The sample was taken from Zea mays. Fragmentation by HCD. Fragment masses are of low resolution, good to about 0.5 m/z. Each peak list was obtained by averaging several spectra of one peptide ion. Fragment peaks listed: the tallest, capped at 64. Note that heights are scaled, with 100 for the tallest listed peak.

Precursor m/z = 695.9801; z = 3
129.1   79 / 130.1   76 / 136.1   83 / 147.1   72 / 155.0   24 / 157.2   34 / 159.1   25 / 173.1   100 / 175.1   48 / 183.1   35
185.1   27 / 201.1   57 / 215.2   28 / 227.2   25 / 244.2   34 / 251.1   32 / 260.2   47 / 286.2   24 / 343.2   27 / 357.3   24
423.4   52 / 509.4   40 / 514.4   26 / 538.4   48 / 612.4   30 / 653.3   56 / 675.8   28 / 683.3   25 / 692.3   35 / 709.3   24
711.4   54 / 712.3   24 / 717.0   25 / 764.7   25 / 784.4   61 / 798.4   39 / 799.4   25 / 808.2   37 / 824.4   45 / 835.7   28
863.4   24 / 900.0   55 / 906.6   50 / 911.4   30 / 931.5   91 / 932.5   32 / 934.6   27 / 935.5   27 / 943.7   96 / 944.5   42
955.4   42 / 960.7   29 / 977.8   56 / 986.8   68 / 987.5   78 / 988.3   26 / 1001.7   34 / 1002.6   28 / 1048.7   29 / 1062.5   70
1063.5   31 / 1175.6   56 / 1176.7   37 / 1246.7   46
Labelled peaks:
  147.1 y1+ +K
  260.2 y2+ +L
  423.4 y3+ +Y
  538.4 y4+ +D
  653.3 y5+ +D
  784.4 y6+ +M
  931.5 y7+ +F
  1062.5 y8+ +M
  1175.6 y9+ +I
  1246.7 y10+ +A
  692.3 y11++ +H
  900.0 y15++
  943.7 y16++ +S
  986.8 y17++ +S
  201.1 b2+ +LS
  911.4 b9+
  934.6 y16-H2O++
  173.1 a2+
  136.1 Imm-Y
  932.5 y7+ iso1
  1063.5 y8+ iso1
  1176.7 y9+ iso1
Match: LSSGQDDHAIMFMDDYLK
Reliability: confident, 99%
Formula: C90H136N22O31S2
Order taken from the database: G4-D7